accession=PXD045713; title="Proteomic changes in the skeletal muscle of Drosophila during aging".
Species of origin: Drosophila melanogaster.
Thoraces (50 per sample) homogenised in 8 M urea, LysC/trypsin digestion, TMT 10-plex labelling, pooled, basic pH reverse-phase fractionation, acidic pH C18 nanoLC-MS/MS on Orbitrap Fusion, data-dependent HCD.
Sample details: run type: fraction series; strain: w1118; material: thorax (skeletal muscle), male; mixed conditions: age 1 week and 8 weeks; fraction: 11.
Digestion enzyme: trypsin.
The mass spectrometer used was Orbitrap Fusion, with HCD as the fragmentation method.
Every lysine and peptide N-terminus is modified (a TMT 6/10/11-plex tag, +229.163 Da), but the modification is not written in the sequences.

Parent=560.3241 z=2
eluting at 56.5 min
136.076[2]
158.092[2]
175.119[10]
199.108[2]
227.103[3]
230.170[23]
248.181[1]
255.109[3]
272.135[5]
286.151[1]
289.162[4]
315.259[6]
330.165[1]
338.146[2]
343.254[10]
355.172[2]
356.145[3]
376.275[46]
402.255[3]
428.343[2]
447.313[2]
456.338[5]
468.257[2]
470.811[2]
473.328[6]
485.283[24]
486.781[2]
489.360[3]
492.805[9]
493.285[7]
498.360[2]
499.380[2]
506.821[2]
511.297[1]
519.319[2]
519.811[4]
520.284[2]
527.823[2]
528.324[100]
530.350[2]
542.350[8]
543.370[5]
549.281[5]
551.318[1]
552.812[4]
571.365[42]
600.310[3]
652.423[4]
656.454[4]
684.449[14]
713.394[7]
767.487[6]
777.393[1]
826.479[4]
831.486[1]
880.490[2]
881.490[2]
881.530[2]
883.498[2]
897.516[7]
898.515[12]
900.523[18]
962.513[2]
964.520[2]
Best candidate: LLDLM[Oxidation]NR (99%)
Modified residues: oxidation on M5 | Formula: C45[13C]4H87N12[15N]O14S | Theoretical neutral mass: 1118.6321 Da | Share of listed intensity explained: 61% | Bond coverage: 6 of 6
What each peak is:
136.076[2] [unknown]
158.092[2] [y1-NH3]
175.119[10] [y1]
199.108[2] [unknown]
227.103[3] [unknown]
230.170[23] [cleaved tag]
248.181[1] [unknown]
255.109[3] [unknown]
272.135[5] [y2-NH3]
286.151[1] [unknown]
289.162[4] [y2]
315.259[6] [a1]
330.165[1] [unknown]
338.146[2] [unknown]
343.254[10] [b1]
355.172[2] [unknown]
356.145[3] [unknown]
376.275[46] [unknown]
402.255[3] [unknown]
428.343[2] [a2]
447.313[2] [unknown]
456.338[5] [b2]
468.257[2] [unknown]
470.811[2] [unknown]
473.328[6] [unknown]
485.283[24] [y4-CH4SO]
486.781[2] [unknown]
489.360[3] [unknown]
492.805[9] [unknown]
493.285[7] [unknown]
498.360[2] [unknown]
499.380[2] [unknown]
506.821[2] [unknown]
511.297[1] [unknown]
519.319[2] [unknown]
519.811[4] [unknown]
520.284[2] [unknown]
527.823[2] [unknown]
528.324[100] [parent-CH4SO++]
530.350[2] [unknown]
542.350[8] [unknown]
543.370[5] [a3]
549.281[5] [y4]
551.318[1] [parent-H2O++]
552.812[4] [unknown]
571.365[42] [b3]
600.310[3] [y5-CH4SO]
652.423[4] [unknown]
656.454[4] [a4]
684.449[14] [b4]
713.394[7] [y6-CH4SO]
767.487[6] [b5-CH4SO]
777.393[1] [y6]
826.479[4] [unknown]
831.486[1] [b5]
880.490[2] [unknown]
881.490[2] [unknown]
881.530[2] [b6-CH4SO]
883.498[2] [unknown]
897.516[7] [unknown]
898.515[12] [unknown]
900.523[18] [unknown]
962.513[2] [unknown]
964.520[2] [unknown]